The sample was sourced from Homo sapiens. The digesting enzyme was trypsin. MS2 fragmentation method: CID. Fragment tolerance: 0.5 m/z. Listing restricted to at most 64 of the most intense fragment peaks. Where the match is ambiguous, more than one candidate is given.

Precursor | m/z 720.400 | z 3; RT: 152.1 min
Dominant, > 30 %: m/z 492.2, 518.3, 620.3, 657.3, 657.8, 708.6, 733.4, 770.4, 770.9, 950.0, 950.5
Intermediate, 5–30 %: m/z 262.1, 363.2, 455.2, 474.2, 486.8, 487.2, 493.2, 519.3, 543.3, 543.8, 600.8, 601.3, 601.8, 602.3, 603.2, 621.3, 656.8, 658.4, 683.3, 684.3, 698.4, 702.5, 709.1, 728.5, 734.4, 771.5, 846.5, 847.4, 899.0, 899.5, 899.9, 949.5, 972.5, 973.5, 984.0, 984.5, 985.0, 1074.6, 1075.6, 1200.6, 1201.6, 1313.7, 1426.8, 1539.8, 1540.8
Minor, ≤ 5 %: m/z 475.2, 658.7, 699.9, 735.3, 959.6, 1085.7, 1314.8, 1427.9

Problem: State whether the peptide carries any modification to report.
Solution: Yes, list a TMTpro tag on the N-terminus.

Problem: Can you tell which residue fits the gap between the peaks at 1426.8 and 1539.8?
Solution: Spacing 113.0 -> leucine or isoleucine (L/I), residue mass 113.1.

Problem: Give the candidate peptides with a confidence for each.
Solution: {"[TMTpro]-NVPLDEIDLLIQETSR": 0.99}

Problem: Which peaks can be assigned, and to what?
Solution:
  262.1 y2 +SR
  363.2 y3 +T
  492.2 y4 +E
  620.3 y5 +Q
  733.4 y6 +I
  846.5 y7 +L
  959.6 y8 +L
  1074.6 y9 +D
  518.3 b2 +[TMTpro]-NV
  728.5 b4 +PL
  972.5 b6 +DE
  486.8 b6 2+
  1085.7 b7 +I
  543.3 b7 2+
  1200.6 b8 +D
  600.8 b8 2+
  1313.7 b9 +L
  657.3 b9 2+
  1426.8 b10 +L
  1539.8 b11 +I
  770.9 b11 2+
  899.5 b13 2+ +QE
  950.0 b14 2+ +T
  474.2 y4-H2O
  984.0 b15-H2O 2+
  493.2 y4 13C
  519.3 b2 13C
  621.3 y5 13C
  734.4 y6 13C
  847.4 y7 13C
  973.5 b6 13C
  1075.6 y9 13C
  1201.6 b8 13C
  1314.8 b9 13C
  1427.9 b10 13C
  1540.8 b11 13C

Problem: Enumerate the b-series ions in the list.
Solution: b2, b4, b6, b7, b8, b9, b10, b11, b13 and b14.

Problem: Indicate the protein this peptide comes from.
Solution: LIM domain kinase 1 (LIMK1, P53667), residues 233 to 248.

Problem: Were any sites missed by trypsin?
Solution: Missed cleavages: none.

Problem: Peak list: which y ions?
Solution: y2, y3, y4, y5, y6, y7, y8 and y9.